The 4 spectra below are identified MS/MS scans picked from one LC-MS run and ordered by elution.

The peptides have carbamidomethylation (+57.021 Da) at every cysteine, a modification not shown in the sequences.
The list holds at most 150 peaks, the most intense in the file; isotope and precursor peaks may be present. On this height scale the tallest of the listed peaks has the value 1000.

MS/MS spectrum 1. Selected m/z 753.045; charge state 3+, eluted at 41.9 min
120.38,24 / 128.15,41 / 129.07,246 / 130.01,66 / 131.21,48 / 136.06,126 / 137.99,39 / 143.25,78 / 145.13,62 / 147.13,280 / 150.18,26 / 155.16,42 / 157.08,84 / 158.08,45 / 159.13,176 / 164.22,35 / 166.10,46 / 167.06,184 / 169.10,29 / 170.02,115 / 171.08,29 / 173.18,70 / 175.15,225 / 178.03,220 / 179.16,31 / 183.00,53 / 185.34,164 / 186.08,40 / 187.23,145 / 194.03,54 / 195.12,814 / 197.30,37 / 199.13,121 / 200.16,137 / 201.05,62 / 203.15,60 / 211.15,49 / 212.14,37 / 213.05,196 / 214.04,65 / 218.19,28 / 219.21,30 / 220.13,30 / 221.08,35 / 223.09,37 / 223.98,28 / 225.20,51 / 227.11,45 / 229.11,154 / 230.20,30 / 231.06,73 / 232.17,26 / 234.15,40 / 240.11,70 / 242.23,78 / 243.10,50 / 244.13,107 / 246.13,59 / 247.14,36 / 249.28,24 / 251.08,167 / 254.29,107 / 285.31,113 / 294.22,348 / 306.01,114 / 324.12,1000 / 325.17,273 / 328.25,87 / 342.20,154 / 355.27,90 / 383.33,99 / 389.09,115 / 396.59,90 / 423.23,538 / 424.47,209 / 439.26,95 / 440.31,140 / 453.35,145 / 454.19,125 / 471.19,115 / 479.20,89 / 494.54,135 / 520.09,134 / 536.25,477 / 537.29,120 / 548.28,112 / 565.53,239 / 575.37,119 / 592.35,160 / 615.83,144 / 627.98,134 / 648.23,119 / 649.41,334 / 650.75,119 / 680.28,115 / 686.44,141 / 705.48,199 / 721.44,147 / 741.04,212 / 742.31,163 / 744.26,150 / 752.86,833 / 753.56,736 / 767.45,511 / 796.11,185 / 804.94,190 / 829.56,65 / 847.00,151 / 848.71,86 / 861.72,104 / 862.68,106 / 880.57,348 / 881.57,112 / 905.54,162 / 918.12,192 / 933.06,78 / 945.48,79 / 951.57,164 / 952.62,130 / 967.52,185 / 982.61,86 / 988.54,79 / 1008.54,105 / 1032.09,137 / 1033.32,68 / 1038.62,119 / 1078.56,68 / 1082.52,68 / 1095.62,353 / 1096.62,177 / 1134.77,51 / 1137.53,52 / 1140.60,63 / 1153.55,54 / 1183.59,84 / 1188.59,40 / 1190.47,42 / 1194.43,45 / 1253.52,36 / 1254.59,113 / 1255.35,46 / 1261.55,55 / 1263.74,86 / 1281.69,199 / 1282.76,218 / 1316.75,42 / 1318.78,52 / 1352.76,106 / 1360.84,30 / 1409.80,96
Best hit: GHEVIIQAGAGEGSAISDRDFK [almost certain]
Monoisotopic mass: 2256.1135 Da
Intensity explained: 41%
Observed mass: 2256.113 Da
Identified fragments:
147.13	y1
167.06	a2
195.12	b2
294.22	y2
324.12	b3
423.23	b4
453.35	b9^2
536.25	b5
537.29	b5 iso1
548.28	y4-NH3 or y10^2
649.41	b6
680.28	y5
705.48	y14^2
741.04	y15^2
767.45	y6
804.94	y16^2
847.00	b18^2
861.72	y17^2
880.57	y7
881.57	y7 iso1
905.54	b9
918.12	y18^2
951.57	y8
967.52	y19^2
982.61	b20^2
1032.09	y20^2
1038.62	y9
1078.56	y10-NH3
1095.62	y10
1096.62	y10 iso1
1281.69	y12
1352.76	y13
1409.80	y14

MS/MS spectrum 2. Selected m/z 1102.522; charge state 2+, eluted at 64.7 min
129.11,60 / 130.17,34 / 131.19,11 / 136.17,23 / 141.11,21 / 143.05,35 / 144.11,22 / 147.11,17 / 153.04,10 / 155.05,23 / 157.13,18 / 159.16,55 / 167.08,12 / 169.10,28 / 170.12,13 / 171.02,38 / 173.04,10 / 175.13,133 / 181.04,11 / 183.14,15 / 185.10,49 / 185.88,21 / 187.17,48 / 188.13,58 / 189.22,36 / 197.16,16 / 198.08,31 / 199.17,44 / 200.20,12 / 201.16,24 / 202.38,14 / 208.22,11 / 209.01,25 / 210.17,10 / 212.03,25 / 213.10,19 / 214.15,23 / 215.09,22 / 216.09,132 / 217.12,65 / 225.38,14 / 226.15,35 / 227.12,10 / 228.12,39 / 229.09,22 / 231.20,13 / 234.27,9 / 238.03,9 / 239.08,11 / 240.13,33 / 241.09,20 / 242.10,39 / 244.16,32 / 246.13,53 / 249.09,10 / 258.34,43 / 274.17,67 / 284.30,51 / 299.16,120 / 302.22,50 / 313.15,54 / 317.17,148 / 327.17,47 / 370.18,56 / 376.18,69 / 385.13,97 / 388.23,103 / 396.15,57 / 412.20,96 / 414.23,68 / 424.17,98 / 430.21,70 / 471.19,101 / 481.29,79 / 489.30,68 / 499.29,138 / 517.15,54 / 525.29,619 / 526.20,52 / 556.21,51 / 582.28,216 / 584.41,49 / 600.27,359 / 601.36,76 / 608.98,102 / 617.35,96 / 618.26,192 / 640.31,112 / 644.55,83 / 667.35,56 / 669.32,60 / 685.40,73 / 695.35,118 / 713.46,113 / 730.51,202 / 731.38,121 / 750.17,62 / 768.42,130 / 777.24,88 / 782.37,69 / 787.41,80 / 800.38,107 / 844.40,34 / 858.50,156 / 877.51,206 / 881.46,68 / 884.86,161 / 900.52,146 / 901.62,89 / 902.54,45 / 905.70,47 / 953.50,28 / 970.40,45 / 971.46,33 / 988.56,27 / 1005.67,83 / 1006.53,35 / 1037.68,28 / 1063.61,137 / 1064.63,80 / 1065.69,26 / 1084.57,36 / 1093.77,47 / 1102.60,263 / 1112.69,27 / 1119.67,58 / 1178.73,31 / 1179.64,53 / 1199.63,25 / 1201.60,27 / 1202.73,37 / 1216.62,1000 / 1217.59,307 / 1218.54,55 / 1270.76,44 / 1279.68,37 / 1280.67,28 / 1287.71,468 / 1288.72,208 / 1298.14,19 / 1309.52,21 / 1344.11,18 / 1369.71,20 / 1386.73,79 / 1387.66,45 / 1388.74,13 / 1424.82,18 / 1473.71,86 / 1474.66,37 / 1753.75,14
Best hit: EGDTGGTISVAPNFAFDHAAAR [almost certain]
Monoisotopic mass: 2203.0294 Da
Intensity explained: 53%
Observed mass: 2203.029 Da
Identified fragments:
157.13	y1-H2O
159.16	a2
169.10	b2-H2O
175.13	y1
187.17	b2
228.12	y2-H2O
246.13	y2
274.17	a3
299.16	y3-H2O
302.22	b3
317.17	y3
370.18	y4-H2O
385.13	b4-H2O
388.23	y4
489.30	a6
499.29	b6-H2O
517.15	b6
525.29	y5
526.20	y5 iso1
600.27	b7-H2O
601.36	b7-H2O iso1
608.98	y11^2
618.26	b7
640.31	y6
644.55	y12^2
713.46	b8-H2O
731.38	b8
787.41	y7
800.38	b9-H2O
858.50	y8
970.40	b11-H2O
971.46	b11-H2O iso1
1005.67	y9
1006.53	y9 iso1
1119.67	y10
1216.62	y11
1217.59	y11 iso1
1287.71	y12
1288.72	y12 iso1
1369.71	y13-NH3
1386.73	y13
1387.66	y13 iso1
1473.71	y14
1474.66	y14 iso1

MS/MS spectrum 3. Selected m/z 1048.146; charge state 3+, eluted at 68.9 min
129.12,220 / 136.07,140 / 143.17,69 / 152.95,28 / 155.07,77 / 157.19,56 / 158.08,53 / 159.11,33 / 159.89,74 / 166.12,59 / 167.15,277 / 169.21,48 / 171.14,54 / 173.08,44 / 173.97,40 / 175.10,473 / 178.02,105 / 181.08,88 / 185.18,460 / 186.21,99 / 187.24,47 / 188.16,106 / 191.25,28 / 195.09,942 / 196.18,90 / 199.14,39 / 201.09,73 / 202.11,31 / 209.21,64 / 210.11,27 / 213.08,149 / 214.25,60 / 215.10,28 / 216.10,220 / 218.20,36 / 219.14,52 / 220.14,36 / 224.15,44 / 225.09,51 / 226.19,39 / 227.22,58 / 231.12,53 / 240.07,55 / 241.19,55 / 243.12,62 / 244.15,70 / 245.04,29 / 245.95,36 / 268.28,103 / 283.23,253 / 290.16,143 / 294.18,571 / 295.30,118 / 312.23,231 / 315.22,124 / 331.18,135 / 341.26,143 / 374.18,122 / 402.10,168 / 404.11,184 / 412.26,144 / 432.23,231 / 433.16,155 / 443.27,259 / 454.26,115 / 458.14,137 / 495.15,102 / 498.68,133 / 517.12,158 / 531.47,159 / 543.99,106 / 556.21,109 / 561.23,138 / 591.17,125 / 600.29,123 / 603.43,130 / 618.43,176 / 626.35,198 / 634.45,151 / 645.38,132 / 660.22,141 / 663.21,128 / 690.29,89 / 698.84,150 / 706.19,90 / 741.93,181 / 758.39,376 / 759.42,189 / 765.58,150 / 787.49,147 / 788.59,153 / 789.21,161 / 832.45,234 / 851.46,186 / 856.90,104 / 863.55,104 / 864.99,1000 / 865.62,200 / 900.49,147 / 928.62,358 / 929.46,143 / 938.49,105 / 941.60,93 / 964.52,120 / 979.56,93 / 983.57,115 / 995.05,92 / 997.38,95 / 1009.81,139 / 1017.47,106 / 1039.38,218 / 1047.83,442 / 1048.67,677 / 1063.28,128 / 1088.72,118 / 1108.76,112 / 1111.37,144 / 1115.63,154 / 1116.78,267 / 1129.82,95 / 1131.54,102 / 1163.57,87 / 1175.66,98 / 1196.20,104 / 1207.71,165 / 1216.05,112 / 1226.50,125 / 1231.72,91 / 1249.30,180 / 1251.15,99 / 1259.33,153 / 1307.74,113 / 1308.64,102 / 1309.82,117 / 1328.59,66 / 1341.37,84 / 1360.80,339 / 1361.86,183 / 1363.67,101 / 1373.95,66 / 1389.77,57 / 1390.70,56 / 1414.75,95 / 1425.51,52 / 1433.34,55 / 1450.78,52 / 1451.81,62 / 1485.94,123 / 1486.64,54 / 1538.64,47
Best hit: GHVFNALGDCLDDPGYGKDFEHWSIHR [almost certain]
Monoisotopic mass: 3141.4152 Da
Intensity explained: 22%
Observed mass: 3141.416 Da
Identified fragments:
136.07	immonium Y
167.15	a2
175.10	y1
195.09	b2
294.18	b3
312.23	y2
626.35	b6
698.84	b13-H2O^2
864.99	y14^2
964.52	y7
1116.78	y18^2
1226.50	y9
1259.33	y21^2

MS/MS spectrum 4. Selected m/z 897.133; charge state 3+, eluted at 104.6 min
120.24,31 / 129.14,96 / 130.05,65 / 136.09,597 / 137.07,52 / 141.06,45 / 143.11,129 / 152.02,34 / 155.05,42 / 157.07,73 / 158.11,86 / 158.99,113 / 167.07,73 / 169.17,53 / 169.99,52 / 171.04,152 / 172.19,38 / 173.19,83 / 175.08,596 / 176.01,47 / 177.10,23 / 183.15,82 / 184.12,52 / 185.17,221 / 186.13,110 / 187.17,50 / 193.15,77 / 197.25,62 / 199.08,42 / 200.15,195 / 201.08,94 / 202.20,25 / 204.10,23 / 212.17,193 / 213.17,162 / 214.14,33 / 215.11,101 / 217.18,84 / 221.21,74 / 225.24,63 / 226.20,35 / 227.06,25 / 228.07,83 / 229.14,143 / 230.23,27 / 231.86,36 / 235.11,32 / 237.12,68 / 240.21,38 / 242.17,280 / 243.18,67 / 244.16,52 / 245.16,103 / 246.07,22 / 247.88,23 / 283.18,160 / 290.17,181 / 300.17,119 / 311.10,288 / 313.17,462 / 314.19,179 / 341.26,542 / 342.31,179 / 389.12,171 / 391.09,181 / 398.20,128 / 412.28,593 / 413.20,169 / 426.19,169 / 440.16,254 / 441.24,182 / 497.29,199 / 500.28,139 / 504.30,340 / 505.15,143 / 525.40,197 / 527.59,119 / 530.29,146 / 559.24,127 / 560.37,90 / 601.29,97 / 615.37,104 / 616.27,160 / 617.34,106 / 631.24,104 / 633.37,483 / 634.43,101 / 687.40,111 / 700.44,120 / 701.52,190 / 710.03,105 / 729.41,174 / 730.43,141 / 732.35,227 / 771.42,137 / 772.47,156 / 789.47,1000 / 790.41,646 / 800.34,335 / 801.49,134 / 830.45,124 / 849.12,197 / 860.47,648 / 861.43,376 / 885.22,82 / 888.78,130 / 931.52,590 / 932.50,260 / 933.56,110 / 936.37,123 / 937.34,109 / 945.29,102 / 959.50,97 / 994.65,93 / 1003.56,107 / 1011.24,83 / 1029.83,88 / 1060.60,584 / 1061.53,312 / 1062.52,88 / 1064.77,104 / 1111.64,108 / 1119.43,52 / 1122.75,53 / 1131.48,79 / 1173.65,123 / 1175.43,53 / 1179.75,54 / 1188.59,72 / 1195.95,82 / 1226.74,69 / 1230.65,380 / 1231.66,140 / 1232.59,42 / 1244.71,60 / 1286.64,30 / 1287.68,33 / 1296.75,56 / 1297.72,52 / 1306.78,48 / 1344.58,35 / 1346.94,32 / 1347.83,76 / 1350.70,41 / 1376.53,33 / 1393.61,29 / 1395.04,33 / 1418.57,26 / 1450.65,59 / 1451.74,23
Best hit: VLQAIGFAPNVEGYGLEAAGVELTDR [almost certain]
Monoisotopic mass: 2688.3759 Da
Intensity explained: 50%
Observed mass: 2688.377 Da
Identified fragments:
120.24	immonium F
136.09	immonium Y
158.11	y1-NH3
175.08	y1
185.17	a2
290.17	y2
313.17	a3
341.26	b3
391.09	y3
412.28	b4
413.20	b4 iso1
504.30	y4
505.15	y4 iso1
525.40	b5
615.37	y5-H2O
616.27	y5-NH3
633.37	y5
634.43	y5 iso1
729.41	b7
732.35	y6
771.42	y7-H2O
772.47	a8 or y7-NH3
789.47	y7
800.34	b8
801.49	b8 iso1
860.47	y8
861.43	y8 iso1
931.52	y9
932.50	y9 iso1
1060.60	y10
1061.53	y10 iso1
1173.65	y11
1230.65	y12
1231.66	y12 iso1
1296.75	b13
1297.72	b13 iso1
1450.65	y14
1451.74	y14 iso1

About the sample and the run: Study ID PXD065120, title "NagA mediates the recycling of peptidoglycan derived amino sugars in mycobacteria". The sample comes from Mycolicibacterium smegmatis. The proteins had been digested by trypsin. MS instrument: Orbitrap Fusion. Low-resolution MS/MS; allow 0.5 m/z on fragment masses.